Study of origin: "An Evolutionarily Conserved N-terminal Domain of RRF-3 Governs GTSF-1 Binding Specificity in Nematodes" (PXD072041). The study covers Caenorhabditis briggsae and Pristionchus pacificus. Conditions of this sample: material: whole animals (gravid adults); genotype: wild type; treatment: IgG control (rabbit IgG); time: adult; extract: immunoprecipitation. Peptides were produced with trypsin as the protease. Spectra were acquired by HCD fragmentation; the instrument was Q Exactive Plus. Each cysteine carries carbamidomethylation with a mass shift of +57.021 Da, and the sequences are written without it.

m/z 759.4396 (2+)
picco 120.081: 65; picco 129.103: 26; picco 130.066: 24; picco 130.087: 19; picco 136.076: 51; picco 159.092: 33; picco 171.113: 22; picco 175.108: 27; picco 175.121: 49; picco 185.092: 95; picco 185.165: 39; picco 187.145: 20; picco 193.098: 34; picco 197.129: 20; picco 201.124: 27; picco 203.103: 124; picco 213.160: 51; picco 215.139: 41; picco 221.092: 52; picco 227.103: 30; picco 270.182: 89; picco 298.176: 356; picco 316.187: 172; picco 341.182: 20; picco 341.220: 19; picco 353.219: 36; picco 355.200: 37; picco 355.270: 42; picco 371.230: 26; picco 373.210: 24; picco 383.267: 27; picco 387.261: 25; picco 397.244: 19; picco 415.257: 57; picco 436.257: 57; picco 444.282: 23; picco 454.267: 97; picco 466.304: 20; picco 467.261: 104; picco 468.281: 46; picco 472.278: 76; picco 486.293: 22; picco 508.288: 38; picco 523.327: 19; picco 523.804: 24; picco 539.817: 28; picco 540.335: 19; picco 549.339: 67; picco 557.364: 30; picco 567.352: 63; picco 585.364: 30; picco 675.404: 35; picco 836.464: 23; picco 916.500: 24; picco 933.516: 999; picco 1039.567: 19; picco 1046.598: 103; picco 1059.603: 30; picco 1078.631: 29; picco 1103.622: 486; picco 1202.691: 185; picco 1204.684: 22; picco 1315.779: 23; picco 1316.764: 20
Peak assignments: 120.081 (Imm-F), 171.113 (internal-GL), 175.108 (a2), 175.121 (y1), 185.092 (b2-H2O), 185.165 (internal-IV-CO), 187.145 (internal-TI-CO), 197.129 (internal-TI-H2O), 201.124 (internal-IS), 203.103 (b2), 213.160 (internal-IV), 215.139 (internal-TI), 270.182 (internal-IVG), 298.176 (b3-H2O), 316.187 (b3), 371.230 (internal-TIVG), 383.267 (internal-IVGL), 387.261 (a4), 397.244 (b4-H2O), 415.257 (b4), 444.282 (a5), 454.267 (b5-H2O), 467.261 (y8^2+), 472.278 (b5), 508.288 (y4), 523.804 (y9^2+), 557.364 (a6), 567.352 (b6-H2O), 585.364 (b6), 836.464 (y7), 933.516 (y8), 1046.598 (y9), 1103.622 (y10), 1202.691 (y11), 1315.779 (y12)
Suggested sequence: TTIVGLPTNISFVR (secure)
Modified residues: none
Molecular formula: C69H116N18O20
Mass error: +2.2 ppm
Intensity explained: 80%
Bond coverage: 8 of 13
Precursor neutral mass: 1516.865 Da
Residues the ladder does not order: T8-I10, S11-V13